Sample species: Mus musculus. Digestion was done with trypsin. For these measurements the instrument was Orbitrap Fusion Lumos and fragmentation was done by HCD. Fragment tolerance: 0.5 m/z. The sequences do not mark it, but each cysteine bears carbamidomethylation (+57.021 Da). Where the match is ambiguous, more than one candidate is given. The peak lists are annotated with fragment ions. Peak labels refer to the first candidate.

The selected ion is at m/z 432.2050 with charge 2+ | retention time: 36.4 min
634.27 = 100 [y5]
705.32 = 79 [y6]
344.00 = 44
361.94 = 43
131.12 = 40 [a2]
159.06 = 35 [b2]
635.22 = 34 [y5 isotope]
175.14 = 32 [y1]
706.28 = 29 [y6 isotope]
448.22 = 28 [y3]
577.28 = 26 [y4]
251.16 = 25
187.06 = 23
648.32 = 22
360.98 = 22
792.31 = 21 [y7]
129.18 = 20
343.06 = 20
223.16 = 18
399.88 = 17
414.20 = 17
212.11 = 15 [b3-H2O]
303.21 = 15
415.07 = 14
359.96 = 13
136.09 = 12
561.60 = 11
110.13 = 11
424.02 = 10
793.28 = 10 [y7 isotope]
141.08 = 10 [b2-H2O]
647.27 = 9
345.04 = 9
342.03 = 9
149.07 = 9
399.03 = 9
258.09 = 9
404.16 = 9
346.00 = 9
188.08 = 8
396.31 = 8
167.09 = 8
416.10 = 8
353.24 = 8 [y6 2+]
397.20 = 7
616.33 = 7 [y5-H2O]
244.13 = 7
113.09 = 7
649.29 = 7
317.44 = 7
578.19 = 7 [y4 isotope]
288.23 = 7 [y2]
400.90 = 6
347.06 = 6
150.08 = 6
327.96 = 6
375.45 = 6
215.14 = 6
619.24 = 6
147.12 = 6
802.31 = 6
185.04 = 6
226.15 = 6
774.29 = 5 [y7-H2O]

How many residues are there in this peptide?
It contains 8 residues.

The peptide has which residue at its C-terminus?
It is arginine (R).

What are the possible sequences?
ASAGECLR
Certainty: 0.99

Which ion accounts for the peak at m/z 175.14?
The peak at m/z 175.14 is the ion y1, which here means the last residue (R), charge 1+.

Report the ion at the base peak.
m/z 634.27 represents y5, namely the last 5 residues (GECLR), charge 1+.

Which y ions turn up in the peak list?
y1, y2, y3, y4, y5, y6 and y7.

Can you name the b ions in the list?
b2.